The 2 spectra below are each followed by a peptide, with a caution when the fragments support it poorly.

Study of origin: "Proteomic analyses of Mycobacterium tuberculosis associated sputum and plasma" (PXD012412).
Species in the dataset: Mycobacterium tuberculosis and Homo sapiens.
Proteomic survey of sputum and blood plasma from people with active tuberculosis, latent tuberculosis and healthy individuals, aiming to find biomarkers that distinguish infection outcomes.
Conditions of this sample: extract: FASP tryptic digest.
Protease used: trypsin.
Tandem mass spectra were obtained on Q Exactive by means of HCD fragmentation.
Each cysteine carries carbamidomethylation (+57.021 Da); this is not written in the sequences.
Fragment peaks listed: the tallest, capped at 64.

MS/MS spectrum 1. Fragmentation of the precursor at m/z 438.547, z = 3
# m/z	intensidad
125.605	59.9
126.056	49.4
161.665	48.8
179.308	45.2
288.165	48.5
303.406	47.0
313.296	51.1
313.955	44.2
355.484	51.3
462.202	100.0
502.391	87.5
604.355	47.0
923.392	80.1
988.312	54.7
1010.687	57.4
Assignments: none
Proposed sequence: no confident match

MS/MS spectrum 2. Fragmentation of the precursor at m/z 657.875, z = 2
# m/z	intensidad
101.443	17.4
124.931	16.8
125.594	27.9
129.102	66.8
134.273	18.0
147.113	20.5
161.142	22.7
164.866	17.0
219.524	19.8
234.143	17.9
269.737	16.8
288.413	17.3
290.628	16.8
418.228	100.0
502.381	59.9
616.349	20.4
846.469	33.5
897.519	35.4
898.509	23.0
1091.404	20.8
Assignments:
| m/z | ion |
|---|---|
| 147.113 | y1 +K |
| 234.143 | y2 +S |
| 418.228 | y4 +PS |
| 846.469 | y8 |
| 616.349 | b6 |
| 897.519 | b9 +PLA |
| 129.102 | y1-18 |
Proposed sequence: KGPSVFPLAPSSK
Certainty: fairly high
Mods: none
Formula: C61H99N15O17
Bond coverage: 5 of 12
Order not shown by the fragments: K1-V5, P7-A9, P10-S11